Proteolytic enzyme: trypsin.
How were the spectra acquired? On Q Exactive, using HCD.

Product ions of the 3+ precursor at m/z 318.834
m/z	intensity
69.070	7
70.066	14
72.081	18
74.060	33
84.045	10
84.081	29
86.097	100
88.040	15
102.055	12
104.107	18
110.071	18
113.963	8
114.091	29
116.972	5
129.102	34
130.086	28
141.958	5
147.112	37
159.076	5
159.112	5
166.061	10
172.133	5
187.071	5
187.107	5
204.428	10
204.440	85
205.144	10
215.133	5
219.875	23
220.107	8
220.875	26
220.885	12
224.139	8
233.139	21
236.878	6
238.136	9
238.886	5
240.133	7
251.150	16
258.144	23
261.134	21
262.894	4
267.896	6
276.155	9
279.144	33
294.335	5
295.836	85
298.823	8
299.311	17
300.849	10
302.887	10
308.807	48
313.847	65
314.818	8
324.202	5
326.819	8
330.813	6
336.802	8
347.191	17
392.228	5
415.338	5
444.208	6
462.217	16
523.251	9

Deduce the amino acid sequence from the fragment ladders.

With a charge of 3+, the precursor at m/z 318.834 amounts to 953.480 Da as a neutral molecule.

Series: y; read from: C-terminus; start: water plus a proton (19.018):
y1 147.112: +128.094 = K
y2 276.155: +129.043 = E
y3 347.191: +71.036 = A
y4 462.217: +115.026 = D
Spacing between the final y ion and MH+: 492.27 = a stretch that the mass alone does not identify

From the N-terminus, the b series, with one proton (1.007) as its origin:
b 279.144: +278.137 = a stretch that the mass alone does not identify
b 392.228: +113.084 = L/I

b 392.228 plus y 462.217 differs from the neutral mass plus two protons by 101.05 = T

These singly charged ions give only part of the sequence: <278.137>LTDAEK. I and L are not distinguished.

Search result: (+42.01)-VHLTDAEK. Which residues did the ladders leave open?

278.137 = (+42.01)-VH (calculated 278.138)
Whole peptide: calculated 953.482 Da, measured 953.480.

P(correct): 99%
Ion assignments:
147.112,y1
74.060,y1^2
276.155,y2
347.191,y3
462.217,y4
279.144,b2
392.228,b3
129.102,y1-H2O
130.086,y1-NH3
258.144,y2-H2O
444.208,y4-H2O
261.134,b2-H2O
238.136,b4-H2O^2
114.091,a1
251.150,a2
72.081,imm V
84.045,imm E-H2O
84.081,imm K-NH3
86.097,imm L/I
88.040,imm D
102.055,imm E
110.071,imm H